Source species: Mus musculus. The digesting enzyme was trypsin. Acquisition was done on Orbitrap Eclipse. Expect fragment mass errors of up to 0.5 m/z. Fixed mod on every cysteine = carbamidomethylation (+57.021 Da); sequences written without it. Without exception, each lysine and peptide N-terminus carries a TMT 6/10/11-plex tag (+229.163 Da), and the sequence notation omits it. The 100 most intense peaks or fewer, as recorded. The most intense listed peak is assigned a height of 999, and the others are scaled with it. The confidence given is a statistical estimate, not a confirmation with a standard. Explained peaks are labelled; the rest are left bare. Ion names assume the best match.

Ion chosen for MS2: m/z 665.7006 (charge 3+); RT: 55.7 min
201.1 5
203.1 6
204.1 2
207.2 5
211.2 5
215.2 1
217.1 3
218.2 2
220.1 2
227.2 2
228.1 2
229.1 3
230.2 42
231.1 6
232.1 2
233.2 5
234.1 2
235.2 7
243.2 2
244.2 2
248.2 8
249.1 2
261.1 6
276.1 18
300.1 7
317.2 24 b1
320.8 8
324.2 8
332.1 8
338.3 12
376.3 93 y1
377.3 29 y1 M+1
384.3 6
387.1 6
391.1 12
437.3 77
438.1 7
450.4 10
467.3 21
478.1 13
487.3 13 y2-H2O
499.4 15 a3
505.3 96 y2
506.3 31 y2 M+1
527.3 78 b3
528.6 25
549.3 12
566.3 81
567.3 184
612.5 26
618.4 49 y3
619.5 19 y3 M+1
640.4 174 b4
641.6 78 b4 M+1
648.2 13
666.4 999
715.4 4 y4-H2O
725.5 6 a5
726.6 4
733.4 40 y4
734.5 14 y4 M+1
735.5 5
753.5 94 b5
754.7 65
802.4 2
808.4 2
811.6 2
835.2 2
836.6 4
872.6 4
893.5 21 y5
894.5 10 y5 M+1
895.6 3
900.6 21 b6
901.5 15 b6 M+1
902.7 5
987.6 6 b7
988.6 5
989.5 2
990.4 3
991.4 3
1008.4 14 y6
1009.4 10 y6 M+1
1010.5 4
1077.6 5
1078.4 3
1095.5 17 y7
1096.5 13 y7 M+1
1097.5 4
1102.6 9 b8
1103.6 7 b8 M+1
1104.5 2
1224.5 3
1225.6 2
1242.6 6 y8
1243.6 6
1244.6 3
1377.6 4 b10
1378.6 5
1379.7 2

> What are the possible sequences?
#1 SPLIIFSDCDLEK (confidence 99%)

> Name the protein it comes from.
Mitochondrial 10-formyltetrahydrofolate dehydrogenase (Aldh1l2, Q8K009), residues 699 to 711.

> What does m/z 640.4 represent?
At m/z 640.4 the ion is b4, which denotes the first 4 residues (SPLI), charge 1+.

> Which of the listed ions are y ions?
y1, y2, y3, y4, y5, y6, y7 and y8.